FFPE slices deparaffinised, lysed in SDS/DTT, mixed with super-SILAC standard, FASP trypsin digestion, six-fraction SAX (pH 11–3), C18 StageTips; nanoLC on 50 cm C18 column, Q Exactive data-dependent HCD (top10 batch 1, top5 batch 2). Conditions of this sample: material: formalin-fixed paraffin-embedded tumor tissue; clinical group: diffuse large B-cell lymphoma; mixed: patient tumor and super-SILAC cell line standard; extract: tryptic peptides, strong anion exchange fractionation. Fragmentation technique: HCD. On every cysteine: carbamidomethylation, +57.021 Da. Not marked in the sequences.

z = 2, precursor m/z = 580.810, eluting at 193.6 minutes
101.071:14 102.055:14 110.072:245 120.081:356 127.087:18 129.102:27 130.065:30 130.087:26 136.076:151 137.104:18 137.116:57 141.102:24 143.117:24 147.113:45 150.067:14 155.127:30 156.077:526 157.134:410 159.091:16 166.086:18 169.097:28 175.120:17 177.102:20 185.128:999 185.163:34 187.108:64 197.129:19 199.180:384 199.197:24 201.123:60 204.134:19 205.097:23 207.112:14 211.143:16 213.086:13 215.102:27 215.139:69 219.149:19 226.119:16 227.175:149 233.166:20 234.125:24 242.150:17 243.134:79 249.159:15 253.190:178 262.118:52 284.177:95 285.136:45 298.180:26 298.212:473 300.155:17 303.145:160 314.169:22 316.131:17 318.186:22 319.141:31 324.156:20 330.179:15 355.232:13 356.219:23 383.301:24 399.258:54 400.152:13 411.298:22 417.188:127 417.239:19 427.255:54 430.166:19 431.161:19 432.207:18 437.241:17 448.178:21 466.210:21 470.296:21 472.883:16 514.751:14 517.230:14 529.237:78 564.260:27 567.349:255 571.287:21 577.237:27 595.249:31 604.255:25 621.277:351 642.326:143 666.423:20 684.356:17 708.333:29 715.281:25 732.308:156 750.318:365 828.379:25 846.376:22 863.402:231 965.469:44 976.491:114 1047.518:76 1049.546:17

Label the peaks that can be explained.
[(102.055, "E immonium"), (110.072, "H immonium"), (120.081, "F immonium"), (156.077, "y1+"), (157.134, "a2+"), (177.102, "internal GF-CO"), (185.128, "b2+"), (199.180, "internal LL-CO"), (205.097, "internal GF"), (215.139, "internal LE-CO"), (227.175, "internal LL"), (234.125, "internal FN-CO"), (243.134, "internal LE"), (262.118, "internal FN"), (285.136, "y2-H2O+"), (298.212, "b3+"), (300.155, "internal LEG"), (303.145, "y2+"), (319.141, "internal GFN"), (356.219, "internal LLE"), (383.301, "a4+"), (411.298, "b4+"), (417.188, "y3+"), (427.255, "internal ALLE"), (432.207, "y7++"), (466.210, "internal GFNF"), (564.260, "y4+"), (604.255, "y5-NH3+"), (621.277, "y5+"), (732.308, "y6-H2O+"), (750.318, "y6+"), (846.376, "y7-NH3+"), (863.402, "y7+"), (976.491, "y8+"), (1047.518, "y9+")]

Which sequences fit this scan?
IALLEGFNFH [very high]

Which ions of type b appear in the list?
b2, b3 and b4.

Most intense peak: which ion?
Peak m/z 185.128 -> b2+: the first 2 residues (IA), charge 1+.

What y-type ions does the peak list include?
y1, y2, y3, y4, y5, y6, y7, y8 and y9.